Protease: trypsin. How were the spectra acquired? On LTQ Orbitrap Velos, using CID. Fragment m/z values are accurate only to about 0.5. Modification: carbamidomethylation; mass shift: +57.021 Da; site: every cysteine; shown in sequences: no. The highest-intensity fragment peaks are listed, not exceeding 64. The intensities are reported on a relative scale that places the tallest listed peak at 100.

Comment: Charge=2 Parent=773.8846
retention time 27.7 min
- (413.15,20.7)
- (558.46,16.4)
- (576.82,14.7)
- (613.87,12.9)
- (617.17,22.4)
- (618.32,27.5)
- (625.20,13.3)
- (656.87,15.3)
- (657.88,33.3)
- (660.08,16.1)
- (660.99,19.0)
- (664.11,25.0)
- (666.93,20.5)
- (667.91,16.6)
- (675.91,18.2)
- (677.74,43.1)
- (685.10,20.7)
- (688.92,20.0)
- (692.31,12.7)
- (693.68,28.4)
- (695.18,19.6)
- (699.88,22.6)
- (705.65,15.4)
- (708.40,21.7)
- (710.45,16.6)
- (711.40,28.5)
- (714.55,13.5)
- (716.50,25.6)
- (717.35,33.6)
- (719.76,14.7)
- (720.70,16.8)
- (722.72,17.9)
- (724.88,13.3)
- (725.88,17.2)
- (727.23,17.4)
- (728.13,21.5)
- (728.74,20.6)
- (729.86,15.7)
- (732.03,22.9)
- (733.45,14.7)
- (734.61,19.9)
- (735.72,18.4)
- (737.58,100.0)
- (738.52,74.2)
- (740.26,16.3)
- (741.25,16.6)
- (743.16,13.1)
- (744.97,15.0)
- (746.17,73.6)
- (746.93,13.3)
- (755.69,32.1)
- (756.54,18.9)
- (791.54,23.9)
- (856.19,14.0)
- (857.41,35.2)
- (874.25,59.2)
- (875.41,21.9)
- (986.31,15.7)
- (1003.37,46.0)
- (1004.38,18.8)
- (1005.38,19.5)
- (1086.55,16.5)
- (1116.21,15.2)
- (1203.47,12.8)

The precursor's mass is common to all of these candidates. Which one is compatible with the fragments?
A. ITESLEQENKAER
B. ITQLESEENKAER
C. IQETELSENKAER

Candidate A, ITESLEQENKAER. Matching the b and y ions to the spectrum gives 9 for A, 5 for B and 4 for C.

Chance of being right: 0.99
Interpreted peaks:
m/z 617.17: y5+
m/z 746.17: y6+
m/z 874.25: y7+
m/z 1003.37: y8+
m/z 1203.47: y10+
m/z 666.93: y11++
m/z 717.35: y12++
m/z 413.15: b4-H2O+
m/z 875.41: y7+ 13C
m/z 1004.38: y8+ 13C